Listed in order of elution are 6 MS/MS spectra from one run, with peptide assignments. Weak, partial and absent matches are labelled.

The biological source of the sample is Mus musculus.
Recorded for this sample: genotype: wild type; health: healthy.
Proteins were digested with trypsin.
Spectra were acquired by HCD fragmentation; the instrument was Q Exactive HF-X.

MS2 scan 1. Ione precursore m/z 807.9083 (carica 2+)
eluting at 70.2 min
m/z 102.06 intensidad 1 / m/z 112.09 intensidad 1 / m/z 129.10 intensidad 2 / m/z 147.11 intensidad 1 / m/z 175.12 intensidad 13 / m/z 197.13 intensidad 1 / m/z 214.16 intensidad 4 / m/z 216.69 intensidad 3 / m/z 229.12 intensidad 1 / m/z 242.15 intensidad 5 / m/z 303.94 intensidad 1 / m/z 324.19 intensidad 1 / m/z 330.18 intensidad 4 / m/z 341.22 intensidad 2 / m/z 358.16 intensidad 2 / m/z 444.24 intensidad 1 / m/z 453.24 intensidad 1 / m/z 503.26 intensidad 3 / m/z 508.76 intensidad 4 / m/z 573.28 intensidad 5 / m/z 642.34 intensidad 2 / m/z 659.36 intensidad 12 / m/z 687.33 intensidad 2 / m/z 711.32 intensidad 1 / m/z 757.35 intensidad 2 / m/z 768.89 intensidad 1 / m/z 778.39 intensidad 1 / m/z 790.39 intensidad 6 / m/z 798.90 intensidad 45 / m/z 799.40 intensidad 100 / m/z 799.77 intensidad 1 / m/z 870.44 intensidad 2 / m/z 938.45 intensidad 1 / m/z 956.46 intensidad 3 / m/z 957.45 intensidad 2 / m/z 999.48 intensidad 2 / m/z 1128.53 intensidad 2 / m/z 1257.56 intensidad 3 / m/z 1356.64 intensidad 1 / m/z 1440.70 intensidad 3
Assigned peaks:
| m/z | ion |
|---|---|
| 102.06 | imm E |
| 112.09 | imm R-NH3 |
| 175.12 | y1 |
| 214.16 | a2 |
| 229.12 | VE internal |
| 242.15 | b2 |
| 324.19 | b3-NH3 |
| 341.22 | b3 |
| 358.16 | VEE internal |
| 444.24 | y7^2 |
| 453.24 | b4-NH3 |
| 503.26 | y4 |
| 508.76 | y8^2 |
| 573.28 | y9^2 |
| 642.34 | y5-NH3 |
| 659.36 | y5 |
| 687.33 | y11^2 |
| 711.32 | b6-NH3 |
| 757.35 | y6-NH3 |
| 798.90 | p-H2O^2 |
| 799.40 | p-NH3^2 |
| 870.44 | y7-NH3 |
| 938.45 | b8-H2O |
| 956.46 | b8 |
| 999.48 | y8-NH3 |
| 1128.53 | y9-NH3 |
| 1257.56 | y10-NH3 |
| 1356.64 | y11-NH3 |
| 1440.70 | b12 |
Peptide: QLVEEELDRAQER (0.99)
Modified residues: none
Chemical formula: C66H111N21O26
Mass error: +0.7 ppm
Intensity explained: 90%

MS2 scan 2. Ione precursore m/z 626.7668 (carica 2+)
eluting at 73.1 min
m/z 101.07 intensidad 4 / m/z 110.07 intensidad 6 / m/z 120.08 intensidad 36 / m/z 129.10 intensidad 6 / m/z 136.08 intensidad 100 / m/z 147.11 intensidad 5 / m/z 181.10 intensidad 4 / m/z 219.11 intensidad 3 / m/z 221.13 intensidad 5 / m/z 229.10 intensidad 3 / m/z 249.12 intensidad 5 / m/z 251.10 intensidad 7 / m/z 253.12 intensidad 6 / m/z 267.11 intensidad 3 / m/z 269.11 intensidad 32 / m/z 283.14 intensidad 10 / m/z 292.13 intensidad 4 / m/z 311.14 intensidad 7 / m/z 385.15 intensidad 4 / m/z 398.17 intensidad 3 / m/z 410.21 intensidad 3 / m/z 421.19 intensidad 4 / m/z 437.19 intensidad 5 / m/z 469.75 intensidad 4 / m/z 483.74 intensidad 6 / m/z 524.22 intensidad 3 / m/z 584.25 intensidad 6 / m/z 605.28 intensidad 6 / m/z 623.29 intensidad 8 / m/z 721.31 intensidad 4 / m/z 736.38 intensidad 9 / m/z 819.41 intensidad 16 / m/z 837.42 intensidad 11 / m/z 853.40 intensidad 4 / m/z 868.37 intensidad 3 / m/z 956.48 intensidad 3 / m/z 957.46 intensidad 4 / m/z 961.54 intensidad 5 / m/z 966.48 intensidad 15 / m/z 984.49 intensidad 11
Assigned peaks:
| m/z | ion |
|---|---|
| 101.07 | imm Q |
| 110.07 | imm H |
| 120.08 | imm F |
| 129.10 | y1-H2O |
| 136.08 | imm Y |
| 147.11 | y1 |
| 229.10 | a2 |
| 385.15 | b3 |
| 421.19 | y4 |
| 584.25 | y5 |
| 721.31 | y6 |
| 868.37 | y7 |
Peptide: C[+39.9949]IQFHYGGC[+57.0215]K (0.70)

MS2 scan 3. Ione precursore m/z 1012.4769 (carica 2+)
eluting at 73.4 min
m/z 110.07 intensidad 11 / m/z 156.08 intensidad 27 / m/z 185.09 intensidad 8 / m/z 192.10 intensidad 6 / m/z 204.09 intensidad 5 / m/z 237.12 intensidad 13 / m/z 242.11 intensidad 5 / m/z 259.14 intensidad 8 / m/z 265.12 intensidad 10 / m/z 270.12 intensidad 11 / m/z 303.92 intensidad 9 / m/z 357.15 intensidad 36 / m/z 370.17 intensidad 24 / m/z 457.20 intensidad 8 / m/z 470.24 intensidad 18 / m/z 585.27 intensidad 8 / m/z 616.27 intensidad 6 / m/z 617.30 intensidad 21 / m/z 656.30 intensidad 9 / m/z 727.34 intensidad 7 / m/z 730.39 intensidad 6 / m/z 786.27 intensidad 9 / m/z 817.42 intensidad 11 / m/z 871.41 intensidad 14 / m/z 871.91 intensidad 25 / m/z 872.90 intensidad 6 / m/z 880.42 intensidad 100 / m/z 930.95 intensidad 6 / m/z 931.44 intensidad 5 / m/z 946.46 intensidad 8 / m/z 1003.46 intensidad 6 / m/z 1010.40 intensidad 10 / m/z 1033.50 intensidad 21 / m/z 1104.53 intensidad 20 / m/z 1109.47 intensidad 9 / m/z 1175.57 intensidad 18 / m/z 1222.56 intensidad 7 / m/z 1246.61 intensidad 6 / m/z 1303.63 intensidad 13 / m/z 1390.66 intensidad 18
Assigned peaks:
| m/z | ion |
|---|---|
| 110.07 | imm H |
| 156.08 | y1 |
| 185.09 | PS internal |
| 237.12 | a2 |
| 242.11 | PSG internal |
| 265.12 | b2 |
| 270.12 | y2 |
| 357.15 | y3 |
| 370.17 | PSGQ internal |
| 457.20 | PSGQS internal |
| 470.24 | y4 |
| 616.27 | b6-H2O |
| 617.30 | y5 |
| 730.39 | y6 |
| 817.42 | y7 |
| 871.41 | y18-H2O^2 |
| 871.91 | y18-NH3^2 |
| 880.42 | y18^2 |
| 930.95 | y19^2 |
| 946.46 | y8 |
| 1003.46 | p-H2O^2 |
| 1033.50 | y9 |
| 1104.53 | y10 |
| 1175.57 | y11 |
| 1246.61 | y12 |
| 1303.63 | y13 |
| 1390.66 | y14 |
Peptide: YTPSGQSGAAASESLFISNH (0.99)
Modified residues: none
Chemical formula: C87H130N24O32
Mass error: +5.4 ppm
Intensity explained: 83%
Protein: Fructose-bisphosphate aldolase A (Aldoa, P05064)

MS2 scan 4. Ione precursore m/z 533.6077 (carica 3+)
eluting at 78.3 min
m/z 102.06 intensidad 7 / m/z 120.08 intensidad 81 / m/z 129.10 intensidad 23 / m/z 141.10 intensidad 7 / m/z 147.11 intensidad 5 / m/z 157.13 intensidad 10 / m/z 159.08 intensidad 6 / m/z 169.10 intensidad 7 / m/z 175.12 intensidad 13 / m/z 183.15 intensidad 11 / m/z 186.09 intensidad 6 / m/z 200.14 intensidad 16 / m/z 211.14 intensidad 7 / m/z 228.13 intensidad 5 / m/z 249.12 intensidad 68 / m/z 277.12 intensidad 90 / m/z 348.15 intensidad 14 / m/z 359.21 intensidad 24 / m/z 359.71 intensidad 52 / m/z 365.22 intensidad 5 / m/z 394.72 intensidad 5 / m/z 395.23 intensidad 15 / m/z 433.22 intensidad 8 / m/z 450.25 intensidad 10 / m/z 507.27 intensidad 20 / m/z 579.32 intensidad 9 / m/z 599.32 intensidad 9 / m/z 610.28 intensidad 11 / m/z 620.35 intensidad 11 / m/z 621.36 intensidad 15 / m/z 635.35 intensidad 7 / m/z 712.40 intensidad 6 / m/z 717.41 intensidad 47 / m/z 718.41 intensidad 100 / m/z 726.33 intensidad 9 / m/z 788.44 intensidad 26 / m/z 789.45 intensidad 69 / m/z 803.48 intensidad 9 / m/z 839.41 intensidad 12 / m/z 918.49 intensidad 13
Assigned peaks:
| m/z | ion |
|---|---|
| 102.06 | imm E |
| 120.08 | imm F |
| 129.10 | y1-H2O |
| 147.11 | y1 |
| 200.14 | b2 |
| 365.22 | y3 |
| 599.32 | y5 |
| 712.40 | y6 |
Peptide: AKLDNN[+0.9840]TELSFFAK (0.35); else AKLDN[+0.9840]NTELSFFAK (0.35)
These differ only in where the modification sits.

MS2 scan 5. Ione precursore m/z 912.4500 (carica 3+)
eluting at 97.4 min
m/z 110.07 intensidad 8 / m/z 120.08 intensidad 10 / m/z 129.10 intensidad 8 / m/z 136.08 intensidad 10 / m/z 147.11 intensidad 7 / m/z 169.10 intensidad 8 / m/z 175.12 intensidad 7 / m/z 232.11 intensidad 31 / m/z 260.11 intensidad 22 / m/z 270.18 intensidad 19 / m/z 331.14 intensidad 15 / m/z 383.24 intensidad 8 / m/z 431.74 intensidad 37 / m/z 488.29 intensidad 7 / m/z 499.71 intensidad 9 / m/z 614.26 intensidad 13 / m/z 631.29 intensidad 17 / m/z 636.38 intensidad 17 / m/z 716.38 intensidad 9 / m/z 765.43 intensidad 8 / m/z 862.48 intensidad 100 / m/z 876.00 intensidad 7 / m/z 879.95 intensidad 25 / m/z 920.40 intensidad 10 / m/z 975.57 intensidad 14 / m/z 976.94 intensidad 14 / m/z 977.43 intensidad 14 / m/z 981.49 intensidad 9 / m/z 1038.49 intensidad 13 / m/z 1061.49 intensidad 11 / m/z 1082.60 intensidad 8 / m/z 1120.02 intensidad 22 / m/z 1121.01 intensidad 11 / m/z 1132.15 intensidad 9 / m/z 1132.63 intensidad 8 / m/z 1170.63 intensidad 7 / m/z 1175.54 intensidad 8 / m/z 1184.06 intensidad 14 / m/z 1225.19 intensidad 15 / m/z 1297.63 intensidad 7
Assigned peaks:
| m/z | ion |
|---|---|
| 120.08 | imm F |
| 129.10 | a2 |
| 136.08 | imm Y |
| 175.12 | y1 |
| 270.18 | b3 |
| 879.95 | y14^2 |
| 1038.49 | y17^2 |
| 1120.02 | y18^2 |
| 1175.54 | b11 |
| 1184.06 | y19^2 |
Peptide: VGLVQYN[+0.9840]SDPTDEFFLRDFSTKR (0.80)

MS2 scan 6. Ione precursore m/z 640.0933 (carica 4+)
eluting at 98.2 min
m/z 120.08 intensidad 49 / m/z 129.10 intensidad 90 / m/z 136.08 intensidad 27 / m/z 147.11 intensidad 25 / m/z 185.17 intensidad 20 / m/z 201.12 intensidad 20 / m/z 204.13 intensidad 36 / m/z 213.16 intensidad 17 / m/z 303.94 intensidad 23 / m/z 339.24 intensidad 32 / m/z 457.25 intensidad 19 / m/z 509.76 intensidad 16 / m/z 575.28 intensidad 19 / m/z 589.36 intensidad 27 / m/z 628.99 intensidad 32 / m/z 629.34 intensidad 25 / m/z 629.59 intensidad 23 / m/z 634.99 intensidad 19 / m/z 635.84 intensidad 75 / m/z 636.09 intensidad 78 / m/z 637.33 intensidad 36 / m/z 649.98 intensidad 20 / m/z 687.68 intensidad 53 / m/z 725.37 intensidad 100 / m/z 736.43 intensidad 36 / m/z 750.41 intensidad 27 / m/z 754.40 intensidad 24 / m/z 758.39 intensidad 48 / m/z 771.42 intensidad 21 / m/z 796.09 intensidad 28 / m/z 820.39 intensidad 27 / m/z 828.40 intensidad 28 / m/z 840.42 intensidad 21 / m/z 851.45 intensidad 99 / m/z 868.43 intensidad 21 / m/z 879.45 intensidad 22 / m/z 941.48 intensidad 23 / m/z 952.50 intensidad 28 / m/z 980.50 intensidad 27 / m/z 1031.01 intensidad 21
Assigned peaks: no assignments
Peptide: unassigned